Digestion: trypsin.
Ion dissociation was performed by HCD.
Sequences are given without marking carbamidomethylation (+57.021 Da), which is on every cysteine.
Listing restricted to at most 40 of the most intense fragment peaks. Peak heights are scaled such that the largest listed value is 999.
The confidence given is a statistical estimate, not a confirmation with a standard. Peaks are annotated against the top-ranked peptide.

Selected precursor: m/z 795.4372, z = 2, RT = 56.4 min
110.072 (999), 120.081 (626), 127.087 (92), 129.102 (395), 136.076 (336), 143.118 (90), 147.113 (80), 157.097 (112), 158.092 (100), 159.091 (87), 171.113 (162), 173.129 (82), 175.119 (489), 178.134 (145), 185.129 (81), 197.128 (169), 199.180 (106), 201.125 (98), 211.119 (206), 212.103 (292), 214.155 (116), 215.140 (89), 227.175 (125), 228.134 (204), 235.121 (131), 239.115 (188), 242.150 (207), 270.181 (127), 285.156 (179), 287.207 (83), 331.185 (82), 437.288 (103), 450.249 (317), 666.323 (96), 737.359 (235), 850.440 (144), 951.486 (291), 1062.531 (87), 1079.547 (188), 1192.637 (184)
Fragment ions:
175.12 → y1
450.25 → y3
666.32 → y5
737.36 → y6
850.44 → y7
951.49 → y8
1079.55 → y9
1192.64 → y10
171.11 → b2
270.18 → b3
158.09 → y1-NH3
1062.53 → y9-NH3
143.12 → a2
285.16 → int(GVQ)
120.08 → imm(F)
Candidate: LGVQLQTIATDFQR (high)
Mods: none; Intensity explained: 42%; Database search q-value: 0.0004; Stretches of unproven order: L1-G2, T10-D11, F12-Q13